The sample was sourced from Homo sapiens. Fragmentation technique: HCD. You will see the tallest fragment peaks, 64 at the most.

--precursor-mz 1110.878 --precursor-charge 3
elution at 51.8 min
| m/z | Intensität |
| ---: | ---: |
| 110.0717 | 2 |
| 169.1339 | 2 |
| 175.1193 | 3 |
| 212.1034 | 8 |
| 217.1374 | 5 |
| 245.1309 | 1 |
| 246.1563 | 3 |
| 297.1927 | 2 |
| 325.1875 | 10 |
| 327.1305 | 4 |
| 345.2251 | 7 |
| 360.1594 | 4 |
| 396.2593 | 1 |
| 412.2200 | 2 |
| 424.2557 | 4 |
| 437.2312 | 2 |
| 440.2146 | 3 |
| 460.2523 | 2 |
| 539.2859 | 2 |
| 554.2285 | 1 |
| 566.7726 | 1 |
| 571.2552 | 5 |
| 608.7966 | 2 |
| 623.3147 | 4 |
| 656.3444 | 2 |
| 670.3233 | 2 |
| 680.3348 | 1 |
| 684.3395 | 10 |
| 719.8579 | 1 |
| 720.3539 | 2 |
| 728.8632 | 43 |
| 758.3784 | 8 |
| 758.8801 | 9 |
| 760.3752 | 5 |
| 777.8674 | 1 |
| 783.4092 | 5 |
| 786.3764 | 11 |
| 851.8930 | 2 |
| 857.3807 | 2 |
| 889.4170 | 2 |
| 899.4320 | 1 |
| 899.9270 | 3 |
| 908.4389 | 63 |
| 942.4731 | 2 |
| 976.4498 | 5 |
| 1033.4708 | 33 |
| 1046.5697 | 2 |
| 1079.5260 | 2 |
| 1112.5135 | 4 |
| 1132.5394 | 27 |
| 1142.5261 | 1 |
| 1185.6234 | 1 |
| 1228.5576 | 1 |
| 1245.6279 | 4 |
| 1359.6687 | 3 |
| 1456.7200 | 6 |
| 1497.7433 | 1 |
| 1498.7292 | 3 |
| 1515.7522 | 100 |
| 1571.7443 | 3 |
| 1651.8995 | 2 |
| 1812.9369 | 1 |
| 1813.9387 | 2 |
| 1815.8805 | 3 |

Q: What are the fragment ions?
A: 175.1193 = y1, 246.1563 = y2, 345.2251 = y3, 460.2523 = y4, 623.3147 = y5, 760.3752 = y6, 889.4170 = y7, 976.4498 = y8, 1033.4708 = y9, 1132.5394 = y10, 566.7726 = y10++, 1245.6279 = y11, 680.3348 = y12++, 1456.7200 = y13, 728.8632 = y13++, 1571.7443 = y14, 786.3764 = y14++, 851.8930 = y15++, 1815.8805 = y16, 908.4389 = y16++, 1515.7522 = b14, 758.3784 = b14++, 719.8579 = y13-H2O++, 720.3539 = y13-NH3++, 777.8674 = y14-NH3++, 899.4320 = y16-H2O++, 899.9270 = y16-NH3++, 1497.7433 = b14-H2O, 1498.7292 = b14-NH3, 212.1034 = PN internal, 217.1374 = IM-CO internal, 245.1309 = IM internal, 325.1875 = PNI internal, 327.1305 = DPN internal, 360.1594 = IMD internal, 424.2557 = PNIV internal, 440.2146 = DPNI internal, 110.0717 = imm H, 758.8801 = b14++ M+1

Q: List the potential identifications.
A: (carb)-GIYPAVDPLDSTSRIMDPNIVGSEHYDVAR
Assignment confidence: high, 99%

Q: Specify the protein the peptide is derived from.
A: ATP synthase F(1) complex subunit beta, mitochondrial (ATP5F1B, P06576), residues 393 to 422.

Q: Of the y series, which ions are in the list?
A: y1, y2, y3, y4, y5, y6, y7, y8, y9, y10, y11, y12, y13, y14, y15 and y16.